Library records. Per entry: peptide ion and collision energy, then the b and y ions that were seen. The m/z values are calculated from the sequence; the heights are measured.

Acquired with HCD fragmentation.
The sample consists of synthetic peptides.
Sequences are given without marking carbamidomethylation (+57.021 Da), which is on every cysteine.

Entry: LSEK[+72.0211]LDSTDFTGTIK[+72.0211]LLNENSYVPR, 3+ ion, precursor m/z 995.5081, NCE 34
175.119 26 y1
186.124 1 y3²⁺
201.123 2 b2
272.172 100 y2
311.171 1 y5²⁺
330.166 10 b3
371.240 26 y3
530.282 21 b4
534.303 8 y4
621.336 13 y5
643.366 9 b5
655.312 1 b11²⁺
734.346 2 b13²⁺
735.378 24 y6
758.393 10 b6
845.425 4 b7
864.421 20 y7
946.473 3 b8
947.488 2 b16²⁺
978.464 64 y8
1061.500 11 b9
1091.548 49 y9
1204.632 38 y10
1208.568 6 b10
1309.616 3 b11
1366.637 2 b12
1404.748 29 y11
1467.685 3 b13
1517.832 6 y12
1580.769 3 b14
1675.901 4 y14

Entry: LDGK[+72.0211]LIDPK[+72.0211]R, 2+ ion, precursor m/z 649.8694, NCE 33
175.119 20 y1
229.118 11 b2
286.140 3 b3
375.235 2 y2
472.288 100 y3
486.256 16 b4
587.315 26 y4
599.340 4 b5
700.399 35 y5
813.483 49 y6
1013.599 3 y7
1070.620 8 y8
1185.647 9 y9

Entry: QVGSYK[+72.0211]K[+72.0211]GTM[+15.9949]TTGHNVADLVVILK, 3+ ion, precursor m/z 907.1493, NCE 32
147.113 100 y1
187.144 2 y3²⁺
228.134 80 b2
260.197 56 y2
285.156 18 b3
368.187 6 b6²⁺
372.188 8 b4
373.281 37 y3
472.349 47 y4
535.251 12 b5
547.280 5 b9²⁺
610.872 18 y11²⁺
639.382 21 y12²⁺
684.502 21 y6
689.906 13 y13²⁺
740.430 25 y14²⁺
799.529 3 y7
813.948 3 y15²⁺
870.566 15 y8
892.982 70 y17²⁺
925.441 8 b16²⁺
935.483 3 b7
960.960 2 b17²⁺
969.634 11 y9
992.505 9 b8
993.040 52 y18²⁺
1075.015 16 b19²⁺
1083.677 15 y10
1093.099 15 y19²⁺
1093.552 4 b9
1220.736 3 y11
1230.626 1 b22²⁺
1240.588 7 b10
1246.657 2 y22²⁺
1277.758 13 y12
1378.805 1 y13
1479.853 3 y14

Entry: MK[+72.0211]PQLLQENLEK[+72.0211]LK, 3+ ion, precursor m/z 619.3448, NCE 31
147.113 45 y1
215.112 5 b3²⁺
260.197 13 y2
279.141 11 b4²⁺
295.181 6 y4²⁺
332.164 46 b2
351.723 3 y5²⁺
392.225 12 b6²⁺
456.255 7 b7²⁺
460.313 28 y3
473.266 14 y7²⁺
557.275 60 b4
589.356 42 y4
650.380 1 y10²⁺
670.359 100 b5
702.440 7 y5
783.443 29 b6
816.483 29 y6
911.502 9 b7
945.525 30 y7
1073.584 41 y8
1154.587 3 b9
1186.668 9 y9

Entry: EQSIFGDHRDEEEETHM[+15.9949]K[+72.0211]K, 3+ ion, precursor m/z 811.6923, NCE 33
147.113 16 y1
258.108 40 b2
345.140 31 b3
347.229 42 y2
494.264 27 y3
631.323 20 y4
732.371 17 y5
760.338 12 y11²⁺
828.868 82 y12²⁺
861.413 7 y6
914.892 60 y14²⁺
988.426 100 y15²⁺
990.456 11 y7
1044.968 14 y16²⁺
1088.484 65 y17²⁺

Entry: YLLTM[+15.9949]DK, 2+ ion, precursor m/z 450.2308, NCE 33
147.113 15 y1
262.140 22 y2
277.155 34 b2
409.175 37 y3
510.223 62 y4
623.307 100 y5
736.391 27 y6

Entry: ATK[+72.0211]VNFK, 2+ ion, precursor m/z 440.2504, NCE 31
147.113 53 y1
173.092 33 b2
294.181 25 y2
354.208 27 y5²⁺
373.208 15 b3
404.732 52 y6²⁺
408.224 67 y3
507.293 93 y4
586.320 1 b5
707.409 100 y5
733.388 4 b6
808.456 21 y6

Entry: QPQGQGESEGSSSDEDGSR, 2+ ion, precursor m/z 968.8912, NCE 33
175.119 29 y1
262.151 9 y2
319.172 20 y3
596.279 16 b6
941.396 23 b9
998.417 100 b10

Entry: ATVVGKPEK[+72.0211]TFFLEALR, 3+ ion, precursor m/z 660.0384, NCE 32
175.119 78 y1
272.160 60 b3
288.203 8 y2
359.240 36 y3
371.229 23 b4
488.283 32 y4
556.345 6 b6
601.367 74 y5
653.398 2 b7
711.885 67 y11²⁺
748.435 82 y6
775.932 8 y12²⁺
782.441 2 b8
804.443 100 y13²⁺
810.438 9 b14²⁺
853.977 95 y14²⁺
895.504 34 y7
902.498 2 b16²⁺
903.512 57 y15²⁺
996.551 25 y8
1083.604 3 b10
1230.673 5 b11
1325.710 3 y10
1422.763 98 y11
1607.879 10 y13

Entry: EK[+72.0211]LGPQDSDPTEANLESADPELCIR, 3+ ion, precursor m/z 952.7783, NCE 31
175.119 100 y1
288.203 24 y2
299.166 14 b5²⁺
330.166 65 b2
443.250 36 b3
500.271 25 b4
521.738 3 b9²⁺
685.310 4 b12²⁺
720.828 10 b13²⁺
725.383 19 b6
834.392 8 b15²⁺
840.410 22 b7
927.442 23 b8
942.429 19 b17²⁺
1042.469 53 b9
1139.521 5 b10
1285.066 8 b23²⁺
1369.612 3 b12
1440.649 6 b13
1487.716 7 y13
1717.806 12 y15
1796.818 6 b16
1929.886 6 y17

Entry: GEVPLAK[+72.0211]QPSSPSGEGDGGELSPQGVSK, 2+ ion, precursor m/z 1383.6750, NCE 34
147.113 7 y1
187.071 14 b2
234.145 15 y2
383.193 14 b4
390.235 29 y4
567.314 33 b6
615.346 100 y6
702.378 50 y7
767.430 27 b7
895.488 23 b8
936.435 12 y20²⁺
1001.526 9 y10
1058.548 36 y11
1100.522 11 y22²⁺
1230.596 20 y13
1416.660 15 y15
1600.745 42 y17
1871.862 43 y20

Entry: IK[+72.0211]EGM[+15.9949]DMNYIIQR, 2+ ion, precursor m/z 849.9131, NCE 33
175.119 46 y1
303.178 37 y2
314.207 65 b2
416.262 50 y3
443.250 20 b3
469.250 7 y7²⁺
500.271 3 b4
529.346 30 y4
692.409 21 y5
693.313 6 y11²⁺
762.334 5 b6
806.452 100 y6
937.492 43 y7
1052.519 46 y8
1170.481 3 b9
1199.555 9 y9
1256.576 46 y10
1385.619 65 y11
1585.735 3 y12